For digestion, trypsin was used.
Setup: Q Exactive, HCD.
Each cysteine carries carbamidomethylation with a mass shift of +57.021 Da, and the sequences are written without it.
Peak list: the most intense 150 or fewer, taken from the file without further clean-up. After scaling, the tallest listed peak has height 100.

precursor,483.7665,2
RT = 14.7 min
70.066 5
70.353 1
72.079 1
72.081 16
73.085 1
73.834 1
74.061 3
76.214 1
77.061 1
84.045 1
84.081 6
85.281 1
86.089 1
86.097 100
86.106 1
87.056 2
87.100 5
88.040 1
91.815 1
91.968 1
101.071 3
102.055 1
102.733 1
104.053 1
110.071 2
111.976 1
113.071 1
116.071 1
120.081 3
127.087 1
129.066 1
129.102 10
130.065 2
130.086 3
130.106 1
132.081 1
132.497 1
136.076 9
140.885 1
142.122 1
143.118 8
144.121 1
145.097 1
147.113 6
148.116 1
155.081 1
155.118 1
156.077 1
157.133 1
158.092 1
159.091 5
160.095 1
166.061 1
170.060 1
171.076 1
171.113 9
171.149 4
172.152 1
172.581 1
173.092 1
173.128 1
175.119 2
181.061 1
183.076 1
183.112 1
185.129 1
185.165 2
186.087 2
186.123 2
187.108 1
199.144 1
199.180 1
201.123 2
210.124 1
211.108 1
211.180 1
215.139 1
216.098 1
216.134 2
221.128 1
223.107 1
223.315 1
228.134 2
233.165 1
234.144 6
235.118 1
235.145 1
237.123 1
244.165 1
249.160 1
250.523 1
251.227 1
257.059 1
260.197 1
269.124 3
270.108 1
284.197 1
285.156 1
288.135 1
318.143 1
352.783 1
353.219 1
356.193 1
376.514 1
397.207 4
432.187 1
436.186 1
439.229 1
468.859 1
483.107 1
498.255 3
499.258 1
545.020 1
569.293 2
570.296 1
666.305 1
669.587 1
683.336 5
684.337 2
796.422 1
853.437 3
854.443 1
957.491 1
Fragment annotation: Imm-T at 74.061, Imm-K-17 at 84.081, Imm-L/I at 86.097, Imm-N at 87.056, Imm-L/I+i at 87.100, y1-18 at 129.102, y1-17 at 130.086, y1-18+i at 130.106, Imm-Y at 136.076, a2 at 143.118, a2+i at 144.121, int. AT-28 at 145.097, y1 at 147.113, y1+i at 148.116, int. AT-18 at 155.081, int. NA-28 at 158.092, b2 at 171.113, int. AT at 173.092, int. NA at 186.087, y2-18 at 216.134, int. LN at 228.134, y2 at 234.144, y2+i at 235.145, b3 at 284.197, int. GLN at 285.156, int. GLNA at 356.193, y3 at 397.207, y4 at 498.255, y4+i at 499.258, y5 at 569.293, y5+i at 570.296, y6-17 at 666.305, y6 at 683.336, y6+i at 684.337, y7 at 796.422, y8 at 853.437, y8+i at 854.443
Top candidate: LGLNATYSK [secure]
PTMs: none
Molecular formula: C43H71N11O14
Calculated mass: 965.5182 Da
Explained intensity: 69%
Cleavages seen: 8 of 8
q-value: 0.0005
Observed mass: 965.518 Da
Order not shown by the fragments: none